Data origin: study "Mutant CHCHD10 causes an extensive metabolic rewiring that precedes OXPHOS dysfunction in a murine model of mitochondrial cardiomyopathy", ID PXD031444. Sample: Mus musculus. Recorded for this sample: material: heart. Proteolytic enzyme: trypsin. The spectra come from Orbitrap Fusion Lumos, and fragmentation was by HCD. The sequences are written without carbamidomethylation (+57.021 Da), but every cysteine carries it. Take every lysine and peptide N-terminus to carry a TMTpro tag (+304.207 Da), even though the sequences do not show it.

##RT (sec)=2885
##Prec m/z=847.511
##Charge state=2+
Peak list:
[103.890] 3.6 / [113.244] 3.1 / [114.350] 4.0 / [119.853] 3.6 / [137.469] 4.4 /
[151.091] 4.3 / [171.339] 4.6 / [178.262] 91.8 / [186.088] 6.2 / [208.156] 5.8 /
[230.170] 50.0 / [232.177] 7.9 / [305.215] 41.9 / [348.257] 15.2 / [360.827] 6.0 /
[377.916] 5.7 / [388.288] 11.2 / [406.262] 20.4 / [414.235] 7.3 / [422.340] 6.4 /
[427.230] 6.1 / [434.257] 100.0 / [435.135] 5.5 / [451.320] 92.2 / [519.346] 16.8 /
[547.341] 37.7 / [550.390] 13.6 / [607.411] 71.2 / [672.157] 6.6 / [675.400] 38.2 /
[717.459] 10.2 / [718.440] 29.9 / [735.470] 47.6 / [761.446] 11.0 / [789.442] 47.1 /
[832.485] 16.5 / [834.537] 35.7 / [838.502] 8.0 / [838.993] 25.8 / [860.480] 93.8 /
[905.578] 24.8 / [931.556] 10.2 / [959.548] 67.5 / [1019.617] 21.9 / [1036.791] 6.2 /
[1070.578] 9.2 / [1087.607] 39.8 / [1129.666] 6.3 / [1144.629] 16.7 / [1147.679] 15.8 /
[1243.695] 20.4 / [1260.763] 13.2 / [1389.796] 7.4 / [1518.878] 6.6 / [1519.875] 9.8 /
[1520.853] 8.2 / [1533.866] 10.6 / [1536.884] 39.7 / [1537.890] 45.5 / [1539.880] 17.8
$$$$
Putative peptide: EIQNAVQGVK
Match probability: 99%
Formula: C62[13C]14H130N16[15N]4O22
Matched intensity: 71%
Bonds covered: 9 of 9
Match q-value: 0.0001
Protein's organism: Mus musculus
Neutral mass: 1693.007 Da
Fragment ions:
- y1, 451.320
- y2, 550.390
- y3, 607.411
- y4, 735.470
- y5, 834.537
- y6, 905.578
- y7, 1019.617
- y8, 1147.679
- y9, 1260.763
- b1, 434.257
- b2, 547.341
- b3, 675.400
- b4, 789.442
- b5, 860.480
- b6, 959.548
- b7, 1087.607
- b8, 1144.629
- b9, 1243.695
- y4-H2O, 717.459
- y4-NH3, 718.440
- b7-NH3, 1070.578
- a1, 406.262
- a2, 519.346
- a4, 761.446
- a5, 832.485
- a6, 931.556
- prec-H2O^2+, 838.502
- prec-NH3^2+, 838.993
- internal NA, 186.088
- internal IQNA, 427.230
- tag ion, 305.215